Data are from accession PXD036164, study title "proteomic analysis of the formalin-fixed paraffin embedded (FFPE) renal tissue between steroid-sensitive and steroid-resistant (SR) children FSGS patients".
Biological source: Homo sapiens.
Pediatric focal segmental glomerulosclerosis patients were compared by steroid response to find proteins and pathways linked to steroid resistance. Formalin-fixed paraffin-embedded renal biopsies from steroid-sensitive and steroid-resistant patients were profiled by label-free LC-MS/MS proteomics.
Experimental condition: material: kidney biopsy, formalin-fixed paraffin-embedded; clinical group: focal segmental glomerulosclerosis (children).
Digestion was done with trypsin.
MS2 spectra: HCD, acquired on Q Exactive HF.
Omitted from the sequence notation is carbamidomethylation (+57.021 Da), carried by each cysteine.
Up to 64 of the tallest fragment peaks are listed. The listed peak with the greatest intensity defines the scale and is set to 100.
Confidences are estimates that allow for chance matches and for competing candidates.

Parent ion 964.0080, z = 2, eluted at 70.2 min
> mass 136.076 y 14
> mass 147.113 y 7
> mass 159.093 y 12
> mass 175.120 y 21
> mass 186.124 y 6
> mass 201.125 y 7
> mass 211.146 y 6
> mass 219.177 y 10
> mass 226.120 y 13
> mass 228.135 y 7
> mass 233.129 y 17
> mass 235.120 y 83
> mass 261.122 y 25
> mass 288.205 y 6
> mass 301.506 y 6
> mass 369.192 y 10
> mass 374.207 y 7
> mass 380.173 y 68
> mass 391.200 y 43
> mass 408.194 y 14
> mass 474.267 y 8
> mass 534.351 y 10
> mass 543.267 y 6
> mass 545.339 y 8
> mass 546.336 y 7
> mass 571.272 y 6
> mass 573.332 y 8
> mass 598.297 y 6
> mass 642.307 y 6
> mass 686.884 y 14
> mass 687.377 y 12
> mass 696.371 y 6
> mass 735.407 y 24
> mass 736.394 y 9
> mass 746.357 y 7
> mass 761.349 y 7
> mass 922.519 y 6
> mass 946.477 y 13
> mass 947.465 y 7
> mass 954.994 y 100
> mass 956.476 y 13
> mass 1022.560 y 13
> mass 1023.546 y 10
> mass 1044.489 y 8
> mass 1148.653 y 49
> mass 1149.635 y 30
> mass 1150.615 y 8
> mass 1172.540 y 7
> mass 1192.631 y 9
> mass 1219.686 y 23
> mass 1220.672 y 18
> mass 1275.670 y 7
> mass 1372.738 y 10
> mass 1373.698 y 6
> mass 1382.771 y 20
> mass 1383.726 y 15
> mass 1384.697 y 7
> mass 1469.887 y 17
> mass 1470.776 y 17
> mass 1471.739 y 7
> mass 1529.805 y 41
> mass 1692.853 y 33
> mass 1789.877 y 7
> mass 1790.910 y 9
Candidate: HPYFYAPELLFFAK[+27.9949]R - 0.85; something else - 0.15
Modifications: formylation on K14
Calculated mass: 1925.9828 Da
Precursor mass error: +9.7 ppm
Explained intensity: 51%
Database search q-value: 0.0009
From protein: Albumin (ALB, P02768)
Position in protein: 170-184
Species: Homo sapiens
Observed mass: 1926.001 Da
Fragment ions:
> mass 136.076 y 14 assignment imm. Y
> mass 147.113 y 7 assignment ?
> mass 159.093 y 12 assignment ?
> mass 175.120 y 21 assignment y1
> mass 186.124 y 6 assignment ?
> mass 201.125 y 7 assignment ?
> mass 211.146 y 6 assignment ?
> mass 219.177 y 10 assignment ?
> mass 226.120 y 13 assignment ?
> mass 228.135 y 7 assignment int AK[+27.9949]
> mass 233.129 y 17 assignment int PY-CO
> mass 235.120 y 83 assignment b2
> mass 261.122 y 25 assignment int PY
> mass 288.205 y 6 assignment ?
> mass 301.506 y 6 assignment ?
> mass 369.192 y 10 assignment ?
> mass 374.207 y 7 assignment ?
> mass 380.173 y 68 assignment b3-H2O
> mass 391.200 y 43 assignment ?
> mass 408.194 y 14 assignment int PYF
> mass 474.267 y 8 assignment ?
> mass 534.351 y 10 assignment ?
> mass 543.267 y 6 assignment ?
> mass 545.339 y 8 assignment ?
> mass 546.336 y 7 assignment ?
> mass 571.272 y 6 assignment ?
> mass 573.332 y 8 assignment ?
> mass 598.297 y 6 assignment ?
> mass 642.307 y 6 assignment ?
> mass 686.884 y 14 assignment ?
> mass 687.377 y 12 assignment ?
> mass 696.371 y 6 assignment y5
> mass 735.407 y 24 assignment ?
> mass 736.394 y 9 assignment ?
> mass 746.357 y 7 assignment ?
> mass 761.349 y 7 assignment b6-H2O
> mass 922.519 y 6 assignment ?
> mass 946.477 y 13 assignment ?
> mass 947.465 y 7 assignment ?
> mass 954.994 y 100 assignment prec-H2O++
> mass 956.476 y 13 assignment ?
> mass 1022.560 y 13 assignment ?
> mass 1023.546 y 10 assignment ?
> mass 1044.489 y 8 assignment ?
> mass 1148.653 y 49 assignment y9
> mass 1149.635 y 30 assignment ?
> mass 1150.615 y 8 assignment ?
> mass 1172.540 y 7 assignment ?
> mass 1192.631 y 9 assignment ?
> mass 1219.686 y 23 assignment y10
> mass 1220.672 y 18 assignment ?
> mass 1275.670 y 7 assignment ?
> mass 1372.738 y 10 assignment ?
> mass 1373.698 y 6 assignment ?
> mass 1382.771 y 20 assignment y11
> mass 1383.726 y 15 assignment ?
> mass 1384.697 y 7 assignment ?
> mass 1469.887 y 17 assignment ?
> mass 1470.776 y 17 assignment ?
> mass 1471.739 y 7 assignment ?
> mass 1529.805 y 41 assignment y12
> mass 1692.853 y 33 assignment y13
> mass 1789.877 y 7 assignment ?
> mass 1790.910 y 9 assignment ?